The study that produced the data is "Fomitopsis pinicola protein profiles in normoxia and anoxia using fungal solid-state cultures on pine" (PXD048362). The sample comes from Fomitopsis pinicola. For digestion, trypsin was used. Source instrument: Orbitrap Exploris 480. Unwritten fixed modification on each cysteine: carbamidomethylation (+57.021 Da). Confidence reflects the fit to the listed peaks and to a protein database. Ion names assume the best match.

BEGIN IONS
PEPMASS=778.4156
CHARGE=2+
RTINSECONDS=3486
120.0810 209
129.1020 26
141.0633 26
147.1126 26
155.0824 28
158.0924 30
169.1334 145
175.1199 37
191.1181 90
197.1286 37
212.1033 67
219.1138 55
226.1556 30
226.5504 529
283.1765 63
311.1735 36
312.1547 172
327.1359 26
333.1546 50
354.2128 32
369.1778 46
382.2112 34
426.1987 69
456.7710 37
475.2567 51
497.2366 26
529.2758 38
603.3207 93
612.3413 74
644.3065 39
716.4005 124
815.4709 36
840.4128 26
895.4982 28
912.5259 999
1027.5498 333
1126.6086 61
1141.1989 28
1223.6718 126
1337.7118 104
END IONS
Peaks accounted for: [(175.1199, "y1"), (475.2567, "y5"), (603.3207, "y6"), (716.4005, "y7"), (815.4709, "y8"), (912.5259, "y9"), (456.7710, "y9++"), (1027.5498, "y10"), (1126.6086, "y11"), (1223.6718, "y12"), (612.3413, "y12++"), (1337.7118, "y14"), (219.1138, "b2"), (333.1546, "b4"), (529.2758, "b6"), (644.3065, "b7"), (840.4128, "b9"), (158.0924, "y1-NH3"), (895.4982, "y9-NH3"), (191.1181, "a2"), (155.0824, "int. GP"), (169.1334, "int. PV-CO"), (197.1286, "int. PV"), (212.1033, "int. GGP"), (311.1735, "int. GGPV"), (312.1547, "int. PVD"), (369.1778, "int. GPVD"), (120.0810, "imm(F)")]
Possible sequences:
* FAGGPVDPVLQSAAAR (firm)
PTMs: none
Calculated monoisotopic mass: 1554.8154 Da
Matched intensity: 78%
Backbone bonds with an ion: 10 of 15
Protein: NADP-dependent oxidoreductase domain-containing protein (FOMPIDRAFT_1024563, S8DZX5)
Neutral mass: 1554.817 Da
Residues whose order the peaks leave open: F1-A2, S12-A15